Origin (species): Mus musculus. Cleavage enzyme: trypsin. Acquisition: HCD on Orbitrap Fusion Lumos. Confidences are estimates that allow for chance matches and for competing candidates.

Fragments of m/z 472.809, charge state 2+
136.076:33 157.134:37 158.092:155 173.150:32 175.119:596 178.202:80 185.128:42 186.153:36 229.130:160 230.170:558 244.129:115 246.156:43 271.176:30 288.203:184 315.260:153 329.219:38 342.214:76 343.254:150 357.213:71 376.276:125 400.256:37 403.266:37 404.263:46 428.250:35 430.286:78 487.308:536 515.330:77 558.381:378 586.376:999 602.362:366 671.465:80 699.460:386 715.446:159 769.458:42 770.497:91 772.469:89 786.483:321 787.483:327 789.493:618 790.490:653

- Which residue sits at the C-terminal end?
  That is arginine (R).

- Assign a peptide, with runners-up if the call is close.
  [TMT6plex]-ISGVIAR
Est. probability: 99%

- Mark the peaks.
  157.134 internal-IA-CO
158.092 y1-NH3+
175.119 y1+
185.128 internal-IA
229.130 y2-NH3+
230.170 intact tag
244.129 internal-SGV
246.156 y2+
315.260 a1+
342.214 y3-NH3+
343.254 b1+
357.213 internal-SGVI
430.286 b2+
487.308 b3+
515.330 y5+
558.381 a4+
586.376 b4+
602.362 y6+
671.465 a5+
699.460 b5+
770.497 b6+

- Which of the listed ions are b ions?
  b1, b2, b3, b4, b5 and b6.